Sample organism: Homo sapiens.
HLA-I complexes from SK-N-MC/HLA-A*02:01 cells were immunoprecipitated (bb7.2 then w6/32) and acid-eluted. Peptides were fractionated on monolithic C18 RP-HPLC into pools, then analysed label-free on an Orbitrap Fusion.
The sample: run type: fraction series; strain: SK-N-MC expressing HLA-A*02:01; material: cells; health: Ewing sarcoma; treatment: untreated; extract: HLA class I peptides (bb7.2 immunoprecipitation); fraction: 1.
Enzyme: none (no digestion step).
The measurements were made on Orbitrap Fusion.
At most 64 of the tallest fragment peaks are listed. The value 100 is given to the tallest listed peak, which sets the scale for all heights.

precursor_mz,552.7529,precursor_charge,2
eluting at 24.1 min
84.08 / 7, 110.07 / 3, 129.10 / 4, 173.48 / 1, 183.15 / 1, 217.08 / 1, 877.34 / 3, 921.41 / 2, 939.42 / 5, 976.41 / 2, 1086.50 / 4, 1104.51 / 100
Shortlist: {"KVDENHSEF": 0.90}
Modifications: none
Elemental formula: C47H69N13O18
Theoretical neutral mass: 1103.4884 Da
Error: +2.6 ppm
Share of listed intensity explained: 17%
Cleavages seen: 3 of 8
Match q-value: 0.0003
Precursor neutral mass: 1103.491 Da
Order not fixed by the main ion series: D3-E8
What each peak is: 84.08 K-NH3 immonium | 939.42 b8 | 110.07 H immonium | 877.34 y7 | 976.41 y8 | 921.41 b8-H2O